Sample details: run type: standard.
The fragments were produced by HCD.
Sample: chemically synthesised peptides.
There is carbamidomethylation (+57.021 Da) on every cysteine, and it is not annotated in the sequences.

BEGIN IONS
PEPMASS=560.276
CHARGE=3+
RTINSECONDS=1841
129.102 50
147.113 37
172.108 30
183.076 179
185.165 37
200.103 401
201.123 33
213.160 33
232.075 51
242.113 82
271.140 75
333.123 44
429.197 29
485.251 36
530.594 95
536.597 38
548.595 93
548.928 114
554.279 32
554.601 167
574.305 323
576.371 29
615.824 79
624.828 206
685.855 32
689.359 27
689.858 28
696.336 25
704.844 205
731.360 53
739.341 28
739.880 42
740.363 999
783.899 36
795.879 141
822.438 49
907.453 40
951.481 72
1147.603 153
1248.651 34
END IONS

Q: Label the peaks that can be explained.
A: {"y1 +K": 147.113, "y5": 576.371, "y7 +DM": 822.438, "y8 +E": 951.481, "y10 +PV": 1147.603, "y10(2+)": 574.305, "y11 +T": 1248.651, "y11(2+)": 624.828, "y12(2+) +C": 704.844, "y13(2+) +A": 740.363, "y14(3+) +Q": 536.597, "b2 +AQ": 200.103, "b3 +A": 271.140, "y1-H2O": 129.102, "y11-H2O(2+)": 615.824, "y12-NH3(2+)": 696.336, "y13-H2O(2+)": 731.360, "y14-NH3(2+)": 795.879, "b2-NH3": 183.076, "a2": 172.108, "precursor-NH3(3+)": 554.601, "int(AC)": 232.075, "int(ACT)": 333.123}

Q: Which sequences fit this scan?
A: AQACTPVEDMSKLTK
Certainty: 0.99